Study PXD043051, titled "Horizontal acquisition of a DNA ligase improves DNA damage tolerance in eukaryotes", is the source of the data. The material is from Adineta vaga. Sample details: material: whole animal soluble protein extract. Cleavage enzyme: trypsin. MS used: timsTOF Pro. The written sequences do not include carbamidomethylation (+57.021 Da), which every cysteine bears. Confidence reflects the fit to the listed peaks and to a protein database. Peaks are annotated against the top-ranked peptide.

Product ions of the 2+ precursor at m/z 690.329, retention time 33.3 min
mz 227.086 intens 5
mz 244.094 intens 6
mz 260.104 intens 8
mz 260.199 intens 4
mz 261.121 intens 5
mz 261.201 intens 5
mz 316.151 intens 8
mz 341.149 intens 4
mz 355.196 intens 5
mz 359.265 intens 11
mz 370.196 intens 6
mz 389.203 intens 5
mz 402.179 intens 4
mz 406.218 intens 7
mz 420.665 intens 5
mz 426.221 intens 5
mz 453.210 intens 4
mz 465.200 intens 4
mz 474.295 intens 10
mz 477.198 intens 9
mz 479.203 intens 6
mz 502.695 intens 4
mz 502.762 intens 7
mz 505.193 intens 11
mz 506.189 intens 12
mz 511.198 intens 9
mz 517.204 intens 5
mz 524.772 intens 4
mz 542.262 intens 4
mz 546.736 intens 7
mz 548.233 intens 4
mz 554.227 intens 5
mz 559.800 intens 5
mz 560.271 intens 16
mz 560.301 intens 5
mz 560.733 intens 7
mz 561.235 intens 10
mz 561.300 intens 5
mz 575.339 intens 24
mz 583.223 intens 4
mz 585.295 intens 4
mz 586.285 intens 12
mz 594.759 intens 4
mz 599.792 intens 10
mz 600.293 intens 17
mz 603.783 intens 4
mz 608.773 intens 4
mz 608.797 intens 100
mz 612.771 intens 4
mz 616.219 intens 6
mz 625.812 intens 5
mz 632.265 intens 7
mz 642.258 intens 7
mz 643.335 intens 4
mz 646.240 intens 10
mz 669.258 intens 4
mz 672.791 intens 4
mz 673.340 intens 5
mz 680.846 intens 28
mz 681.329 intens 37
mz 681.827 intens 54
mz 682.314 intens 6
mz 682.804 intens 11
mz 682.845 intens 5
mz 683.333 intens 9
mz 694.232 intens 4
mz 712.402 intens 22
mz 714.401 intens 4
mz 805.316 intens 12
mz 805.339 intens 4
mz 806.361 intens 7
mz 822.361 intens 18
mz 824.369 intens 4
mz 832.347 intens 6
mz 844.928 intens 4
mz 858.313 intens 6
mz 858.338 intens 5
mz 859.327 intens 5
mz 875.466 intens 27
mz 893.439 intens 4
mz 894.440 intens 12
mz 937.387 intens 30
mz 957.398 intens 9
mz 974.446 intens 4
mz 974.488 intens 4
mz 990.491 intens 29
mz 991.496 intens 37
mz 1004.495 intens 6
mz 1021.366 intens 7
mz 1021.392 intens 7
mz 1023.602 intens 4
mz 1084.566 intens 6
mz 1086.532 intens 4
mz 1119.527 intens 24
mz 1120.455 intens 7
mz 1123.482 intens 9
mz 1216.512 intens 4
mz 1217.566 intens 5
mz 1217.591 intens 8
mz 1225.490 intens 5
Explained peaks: y2 = 260.20, y3 = 359.27, y4 = 474.30, y5 = 575.34, y6 = 712.40, y7 = 875.47, y8 = 1004.50, y8 2+ = 502.76, y9 = 1119.53, y9 2+ = 560.27, y10 2+ = 608.80, b2 = 261.12, b4 = 505.19, b6 = 805.32, b8 = 1021.39, b8 2+ = 511.20, b9 = 1120.46, b9 2+ = 560.73, y10-H2O 2+ = 599.79, y10-NH3 2+ = 600.29, a4 = 477.20, parent-H2O 2+ = 681.33, parent-NH3 2+ = 681.83, int. TDV = 316.15, int. YHT = 402.18, int. HTDV = 453.21, int. YHTD = 517.20
Top hit: YPDEYHTDVLK - almost certain, 99%
Formula: C63H90N14O21
Share of listed intensity explained: 46%
Observed mass: 1378.643 Da